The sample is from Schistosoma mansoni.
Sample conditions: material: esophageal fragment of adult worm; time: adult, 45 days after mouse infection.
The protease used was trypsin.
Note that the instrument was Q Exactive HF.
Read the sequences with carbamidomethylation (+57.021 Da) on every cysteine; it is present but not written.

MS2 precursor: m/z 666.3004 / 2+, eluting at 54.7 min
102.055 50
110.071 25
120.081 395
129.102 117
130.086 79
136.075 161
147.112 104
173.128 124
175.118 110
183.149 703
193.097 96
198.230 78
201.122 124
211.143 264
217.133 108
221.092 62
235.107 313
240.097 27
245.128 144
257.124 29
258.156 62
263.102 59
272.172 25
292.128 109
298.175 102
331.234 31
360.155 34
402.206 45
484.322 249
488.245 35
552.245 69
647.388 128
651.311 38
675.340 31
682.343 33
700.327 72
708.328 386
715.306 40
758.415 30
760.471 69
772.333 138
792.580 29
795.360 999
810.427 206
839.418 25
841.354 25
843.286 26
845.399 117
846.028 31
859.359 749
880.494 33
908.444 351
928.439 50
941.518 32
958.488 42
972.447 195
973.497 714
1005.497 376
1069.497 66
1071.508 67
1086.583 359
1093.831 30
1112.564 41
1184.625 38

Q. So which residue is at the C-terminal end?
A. Arginine, written R.

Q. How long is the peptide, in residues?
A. The peptide is 11 residues long.

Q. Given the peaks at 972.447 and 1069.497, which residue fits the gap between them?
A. The interval measures 97.050 and matches proline (P), residue mass 97.053.

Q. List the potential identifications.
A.
- DFPLSGYTEM(+15.99)R (prob. 0.99)

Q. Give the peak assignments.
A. 175.118: y1; 552.245: y4; 715.306: y5; 772.333: y6; 859.359: y7; 972.447: y8; 1069.497: y9; 263.102: b2; 360.155: b3; 258.156: y2-CH4SO; 488.245: y4-CH4SO; 651.311: y5-CH4SO; 708.328: y6-CH4SO; 795.360: y7-CH4SO; 841.354: y7-H2O; 908.444: y8-CH4SO; 1005.497: y9-CH4SO; 235.107: a2; 298.175: int(PLS); 102.055: E immonium; 120.081: F immonium; 136.075: Y immonium
Probably mixed in: GYALVEYENFK [z=2] - 147.112: y1; 221.092: b2; 292.128: b3; 700.327: y5; 928.439: y7; 1112.564: y9